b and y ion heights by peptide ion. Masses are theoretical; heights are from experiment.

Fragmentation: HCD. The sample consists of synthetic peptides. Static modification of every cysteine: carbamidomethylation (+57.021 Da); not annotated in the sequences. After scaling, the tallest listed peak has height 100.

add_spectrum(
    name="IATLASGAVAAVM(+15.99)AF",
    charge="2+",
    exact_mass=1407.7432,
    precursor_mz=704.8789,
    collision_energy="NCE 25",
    mz=[384.16, 237.12, 166.09, 625.30, 926.53, 784.46, 855.49, 483.23, 286.18, 1025.60, 554.26, 685.39, 470.30, 185.13, 724.37, 1010.50, 399.26, 557.33, 1172.63, 939.46, 1243.67, 614.35],
    rel=[100, 76, 70, 46, 43, 38, 31, 28, 27, 26, 25, 25, 24, 21, 20, 13, 13, 12, 10, 8, 6, 6],
    assignment=["y3", "y2", "y1", "y6", "b11", "b9", "b10", "y4", "b3", "b12", "y5", "b8", "b5", "b2", "y7", "y11", "b4", "b6", "b13", "y10", "b14", "b7"]
)

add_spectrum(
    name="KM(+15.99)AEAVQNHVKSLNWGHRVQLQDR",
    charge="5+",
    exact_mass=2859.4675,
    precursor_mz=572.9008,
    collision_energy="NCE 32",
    mz=[554.80, 647.84, 175.12, 526.29, 704.86, 547.25, 696.37, 646.32, 804.92, 658.36, 868.97, 531.29, 795.76, 579.65, 432.23, 612.67, 470.24, 918.50, 659.35, 513.25, 739.06, 772.08, 838.77, 370.20, 761.41, 351.20, 418.20, 457.76, 562.78, 774.38, 476.22, 862.45, 276.14, 507.94, 447.23, 323.67, 266.15],
    rel=[100, 56, 51, 35, 29, 23, 18, 17, 15, 15, 14, 11, 10, 9, 8, 8, 7, 7, 7, 6, 6, 6, 6, 6, 5, 5, 5, 5, 5, 4, 3, 3, 3, 2, 2, 2, 2],
    assignment=["y9++", "y10++", "y1", "y8++", "y11++", "b5", "y17+++", "b6", "y13++", "y16+++", "y14++", "y4", "y20+++", "y14+++", "y10+++", "y15+++", "y11+++", "y15++", "y5", "b9++", "y18+++", "y19+++", "y21+++", "y9+++", "y12++", "y8+++", "y3", "y7++", "b10++", "b7", "b4", "y22+++", "b2", "y12+++", "b12+++", "b6++", "y4++"]
)

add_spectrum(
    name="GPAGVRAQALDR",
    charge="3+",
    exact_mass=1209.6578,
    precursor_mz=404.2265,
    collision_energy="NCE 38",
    mz=[528.80, 175.12, 493.28, 155.08, 673.36, 474.27, 602.33, 403.23, 290.15, 464.77, 415.24, 226.12, 829.46, 577.33, 538.31, 609.35, 305.18, 269.66, 737.41, 337.19, 283.14],
    rel=[100, 66, 44, 33, 29, 14, 10, 5, 5, 5, 4, 4, 2, 2, 1, 1, 1, 1, 1, 1, 1],
    assignment=["y10++", "y1", "y9++", "b2", "y6", "y4", "y5", "y3", "y2", "y8++", "y7++", "b3", "y7", "y11++", "b6", "b7", "b7++", "b6++", "b8", "y6++", "b4"]
)

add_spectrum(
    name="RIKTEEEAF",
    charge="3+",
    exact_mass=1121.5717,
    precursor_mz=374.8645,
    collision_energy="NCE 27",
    mz=[166.09, 479.25, 443.74, 379.21, 270.19, 398.29, 628.38, 757.42, 237.12, 314.69],
    rel=[100, 30, 21, 15, 7, 7, 6, 5, 5, 4],
    assignment=["y1", "b8++", "b7++", "b6++", "b2", "b3", "b5", "b6", "y2", "b5++"]
)

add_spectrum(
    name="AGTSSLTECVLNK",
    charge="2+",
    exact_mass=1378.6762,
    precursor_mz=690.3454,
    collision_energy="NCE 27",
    mz=[863.43, 1063.55, 976.51, 762.38, 261.16, 374.24, 1150.58, 633.34, 230.11, 575.79, 147.11, 626.32, 404.18, 517.26, 654.83, 473.31, 317.15, 1006.45, 1119.54, 129.07, 618.31, 1233.58, 1251.62, 747.35, 488.76, 907.38, 532.28, 432.22],
    rel=[100, 40, 40, 24, 22, 18, 17, 15, 12, 7, 7, 7, 6, 6, 5, 5, 4, 3, 3, 3, 3, 3, 2, 2, 2, 1, 1, 1],
    assignment=["y7", "y9", "y8", "y6", "y2", "y3", "y10", "y5", "b3", "y10++", "y1", "y11++", "b5", "b6", "y12++", "y4", "b4", "b10", "b11", "b2", "b7", "b12", "y11", "b8", "y8++", "b9", "y9++", "y7++"]
)

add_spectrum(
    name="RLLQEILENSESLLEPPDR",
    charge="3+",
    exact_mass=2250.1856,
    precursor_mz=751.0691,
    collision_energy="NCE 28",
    mz=[484.25, 613.29, 726.38, 753.46, 926.49, 866.55, 995.59, 706.87, 598.84, 242.63, 839.46, 1109.63, 640.38, 175.12, 663.36, 1055.54, 433.78, 763.41, 1412.74, 498.30, 387.20, 511.34, 1325.71, 1196.66, 819.96, 377.23, 1256.61, 1142.57, 1525.82, 383.28, 555.32, 884.48, 320.69, 270.19, 290.15],
    rel=[100, 37, 35, 21, 18, 17, 16, 13, 11, 10, 9, 8, 8, 7, 5, 5, 4, 4, 4, 3, 3, 3, 3, 3, 3, 3, 3, 3, 2, 2, 2, 1, 1, 1, 1],
    assignment=["y4", "y5", "y6", "b6", "y8", "b7", "b8", "b12++", "b10++", "y4++", "y7", "b9", "b5", "y1", "b11++", "y9", "b7++", "b13++", "b12", "b8++", "y3", "b4", "b11", "b10", "b14++", "b6++", "y11", "y10", "b13", "b3", "b9++", "b15++", "b5++", "b2", "y2"]
)

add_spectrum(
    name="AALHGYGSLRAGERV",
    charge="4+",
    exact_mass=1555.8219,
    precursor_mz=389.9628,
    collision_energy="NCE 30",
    mz=[582.81, 434.56, 651.34, 495.94, 472.77, 554.30, 472.26, 143.08, 531.29, 118.09, 274.19, 428.55, 460.25, 444.26, 400.74],
    rel=[100, 95, 28, 16, 12, 12, 12, 5, 4, 3, 3, 3, 2, 2, 2],
    assignment=["y11++", "y12+++", "y12++", "y14+++", "y9++", "y10++", "y13+++", "b2", "y5", "y1", "y2", "b13+++", "y4", "y8++", "y7++"]
)

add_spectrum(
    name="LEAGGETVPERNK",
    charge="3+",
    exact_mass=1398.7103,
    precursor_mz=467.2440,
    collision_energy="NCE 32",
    mz=[643.35, 243.13, 579.30, 322.18, 843.47, 742.42, 543.78, 643.82, 417.26, 546.30, 147.11, 570.29, 314.17, 1086.55, 1029.53, 658.30, 422.24, 557.26, 261.16, 486.76, 371.71, 972.51, 428.21, 371.19, 1157.59, 983.47],
    rel=[100, 23, 20, 15, 12, 11, 9, 6, 6, 4, 3, 2, 2, 2, 2, 2, 2, 2, 1, 1, 1, 1, 1, 1, 1, 1],
    assignment=["y5", "b2", "y11++", "y5++", "y7", "y6", "y10++", "y12++", "y3", "y4", "y1", "b11++", "b3", "y10", "y9", "b7", "y7++", "b6", "y2", "y8++", "y6++", "y8", "b5", "b4", "y11", "b10"]
)